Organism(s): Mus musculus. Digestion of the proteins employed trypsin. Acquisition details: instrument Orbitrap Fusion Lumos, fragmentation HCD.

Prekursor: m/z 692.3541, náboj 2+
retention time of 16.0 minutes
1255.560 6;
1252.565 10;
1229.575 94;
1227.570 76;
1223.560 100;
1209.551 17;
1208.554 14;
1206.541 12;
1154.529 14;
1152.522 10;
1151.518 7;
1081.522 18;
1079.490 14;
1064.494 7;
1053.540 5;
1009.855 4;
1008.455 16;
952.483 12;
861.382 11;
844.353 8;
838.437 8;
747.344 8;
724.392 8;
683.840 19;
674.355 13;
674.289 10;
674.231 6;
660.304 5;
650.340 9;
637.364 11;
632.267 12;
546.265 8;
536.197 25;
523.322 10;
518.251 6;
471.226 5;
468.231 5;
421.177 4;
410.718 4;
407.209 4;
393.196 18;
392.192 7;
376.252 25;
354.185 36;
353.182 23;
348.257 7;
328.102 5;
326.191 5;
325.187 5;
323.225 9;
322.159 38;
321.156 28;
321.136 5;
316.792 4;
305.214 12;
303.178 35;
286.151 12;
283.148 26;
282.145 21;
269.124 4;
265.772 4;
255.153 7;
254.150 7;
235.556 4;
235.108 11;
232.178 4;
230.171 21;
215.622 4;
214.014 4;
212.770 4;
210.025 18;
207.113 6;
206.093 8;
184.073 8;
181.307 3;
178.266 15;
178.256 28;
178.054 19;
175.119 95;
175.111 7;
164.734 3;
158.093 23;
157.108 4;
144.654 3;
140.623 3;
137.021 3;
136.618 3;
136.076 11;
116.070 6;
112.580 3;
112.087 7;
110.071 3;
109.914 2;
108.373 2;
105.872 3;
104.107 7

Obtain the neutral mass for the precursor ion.
M = (m/z − 1.00728) × 2 = 1382.694 Da.

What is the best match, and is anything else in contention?
[+304.2071]-AFNSNNEQR (confident)

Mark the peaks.
112.087	Imm-R-NH3
157.108	y1-H2O
158.093	y1-NH3
175.119	y1
286.151	y2-NH3
303.178	y2
305.214	whole tag
348.257	a1
376.252	b1
523.322	b2
546.265	y4
637.364	b3
660.304	y5
683.840	precursor-NH3++
724.392	b4
747.344	y6
838.437	b5
844.353	y7-NH3
861.382	y7
952.483	b6
1008.455	y8
1064.494	b7-NH3
1081.522	b7

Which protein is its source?
Brefeldin A-inhibited guanine nucleotide-exchange protein 1 (Arfgef1, G3X9K3), residues 1692 to 1700.

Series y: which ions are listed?
y1, y2, y4, y5, y6, y7 and y8.

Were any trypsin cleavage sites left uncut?
Missed sites: 0.